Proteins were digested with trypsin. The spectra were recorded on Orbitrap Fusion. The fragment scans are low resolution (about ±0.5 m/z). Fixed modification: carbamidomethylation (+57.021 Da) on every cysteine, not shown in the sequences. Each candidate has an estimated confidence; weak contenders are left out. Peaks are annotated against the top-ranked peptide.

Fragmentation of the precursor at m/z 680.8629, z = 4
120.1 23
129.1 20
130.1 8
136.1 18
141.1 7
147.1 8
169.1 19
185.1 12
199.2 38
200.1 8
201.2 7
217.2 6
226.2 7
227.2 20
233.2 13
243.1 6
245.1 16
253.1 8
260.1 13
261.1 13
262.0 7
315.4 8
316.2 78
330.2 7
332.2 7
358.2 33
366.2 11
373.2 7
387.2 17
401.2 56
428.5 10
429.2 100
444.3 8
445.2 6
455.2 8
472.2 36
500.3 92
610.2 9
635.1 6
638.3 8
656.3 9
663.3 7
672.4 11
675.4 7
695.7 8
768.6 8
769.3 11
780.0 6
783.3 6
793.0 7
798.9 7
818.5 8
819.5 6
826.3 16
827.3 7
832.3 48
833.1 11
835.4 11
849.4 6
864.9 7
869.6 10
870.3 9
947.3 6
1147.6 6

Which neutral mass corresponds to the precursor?
2719.422 Da, where the mass equals 4 times (m/z − 1.00728).

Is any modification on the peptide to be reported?
No.

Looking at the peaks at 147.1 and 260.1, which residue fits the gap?
The match is leucine or isoleucine (L/I): gap 113.0, residue mass 113.1.

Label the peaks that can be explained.
imm. F = 120.1, y1-H2O = 129.1, y1 = 147.1, a2 = 199.2, b2 = 227.2, y2-NH3 = 243.1, y2 = 260.1, y3 = 373.2, y4 = 444.3, y11++ = 638.3, y6-H2O = 656.3, y12++ = 695.7, y13++ = 769.3, y14++ = 818.5, y23+++ = 832.3, y10 = 1147.6

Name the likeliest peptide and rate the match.
ILTGGNDKNATVFNKDTEQMVAILK
Reliability: secure